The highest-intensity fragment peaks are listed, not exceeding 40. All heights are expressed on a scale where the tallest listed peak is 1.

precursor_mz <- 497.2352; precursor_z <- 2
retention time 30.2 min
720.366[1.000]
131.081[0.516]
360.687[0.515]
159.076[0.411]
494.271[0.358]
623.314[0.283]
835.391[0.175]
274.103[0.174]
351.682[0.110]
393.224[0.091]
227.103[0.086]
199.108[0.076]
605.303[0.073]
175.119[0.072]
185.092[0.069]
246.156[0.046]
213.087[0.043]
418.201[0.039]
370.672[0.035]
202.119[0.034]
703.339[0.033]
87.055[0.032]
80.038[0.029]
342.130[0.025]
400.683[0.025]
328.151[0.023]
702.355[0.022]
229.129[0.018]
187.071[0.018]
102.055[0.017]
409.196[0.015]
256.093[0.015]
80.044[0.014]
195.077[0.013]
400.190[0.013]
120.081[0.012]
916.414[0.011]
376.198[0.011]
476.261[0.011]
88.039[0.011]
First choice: SADPETFAR 99%
Modified residues: none; Chemical formula: C42H64N12O16; Calculated mass: 992.4563 Da; Precursor mass error: -0.5 ppm; Matched intensity: 95%; Backbone bonds with an ion: 7 of 8; Termini: one end was not made by the enzyme; Residues the ladder does not order: S1-A2
Peak identities: immonium D at 88.039, immonium E at 102.055, immonium F at 120.081, a(2) at 131.081, b(2) at 159.076, y(1) at 175.119, int DP-CO at 185.092, int AD at 187.071, int PE-CO at 199.108, int DP at 213.087, int PE at 227.103, y(2)-NH3 at 229.129, y(2) at 246.156, b(3)-H2O at 256.093, b(3) at 274.103, int PET at 328.151, int DPE at 342.130, y(6)-H2O²⁺ at 351.682, y(6)²⁺ at 360.687, y(3)-NH3 at 376.198, y(3) at 393.224, y(7)-H2O²⁺ at 409.196, y(7)²⁺ at 418.201, y(4)-H2O at 476.261, y(4) at 494.271, y(5)-H2O at 605.303, y(5) at 623.314, y(6)-H2O at 702.355, y(6)-NH3 at 703.339, y(6) at 720.366, y(7) at 835.391

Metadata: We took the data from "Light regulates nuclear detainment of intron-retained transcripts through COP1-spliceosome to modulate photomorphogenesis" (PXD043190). organism=Arabidopsis thaliana. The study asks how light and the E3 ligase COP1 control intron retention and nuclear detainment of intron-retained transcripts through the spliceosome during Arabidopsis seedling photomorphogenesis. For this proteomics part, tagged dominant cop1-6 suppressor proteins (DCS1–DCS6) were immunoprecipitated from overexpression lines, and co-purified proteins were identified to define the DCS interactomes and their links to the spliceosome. The digestion used trypsin. Fragmentation was carried out by HCD, with Orbitrap Fusion as the instrument.